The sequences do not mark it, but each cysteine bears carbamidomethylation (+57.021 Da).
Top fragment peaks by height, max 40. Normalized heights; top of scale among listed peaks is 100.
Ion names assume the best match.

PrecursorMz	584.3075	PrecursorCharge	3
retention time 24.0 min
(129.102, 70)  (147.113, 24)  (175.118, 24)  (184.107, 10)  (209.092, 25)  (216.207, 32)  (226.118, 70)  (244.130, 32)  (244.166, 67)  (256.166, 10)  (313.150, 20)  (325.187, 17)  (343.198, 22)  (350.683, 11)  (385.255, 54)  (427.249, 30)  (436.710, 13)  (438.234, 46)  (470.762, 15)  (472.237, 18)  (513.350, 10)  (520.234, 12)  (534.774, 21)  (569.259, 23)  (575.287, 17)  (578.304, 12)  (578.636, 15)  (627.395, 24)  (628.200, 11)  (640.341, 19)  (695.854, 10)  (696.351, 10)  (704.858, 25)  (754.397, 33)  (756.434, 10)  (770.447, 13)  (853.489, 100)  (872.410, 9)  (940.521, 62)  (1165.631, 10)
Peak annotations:
ion	m/z
y1	175.118
y3	385.255
y4	513.350
y5	627.395
y6	756.434
y7	853.489
y7++	427.249
y8	940.521
y8++	470.762
y10	1165.631
y11++	640.341
y12++	704.858
y13++	754.397
b2	244.130
b3	343.198
b4	472.237
y12-H2O++	695.854
y12-NH3++	696.351
b2-H2O	226.118
b3-H2O	325.187
b5-NH3	569.259
precursor-H2O+++	578.304
precursor-NH3+++	578.636
internal PQS	313.150
Likeliest peptide: DKVENPQSPENKPLR
P(correct): 99%
PTMs: none
Calculated monoisotopic mass: 1749.9010 Da
Share of listed intensity explained: 63%
Protein match: Cadherin-17 (Cdh17, Q9R100)
Residues: 812-826
Organism: Mus musculus
Order not fixed by the main ion series: D1-K2, P6-Q7, P13-L14

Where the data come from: Biological source: Mus musculus. Sample details: strain: C57BL/6; material: jejunum enterocytes. Protease for the digest: trypsin. Method used for fragmentation: HCD.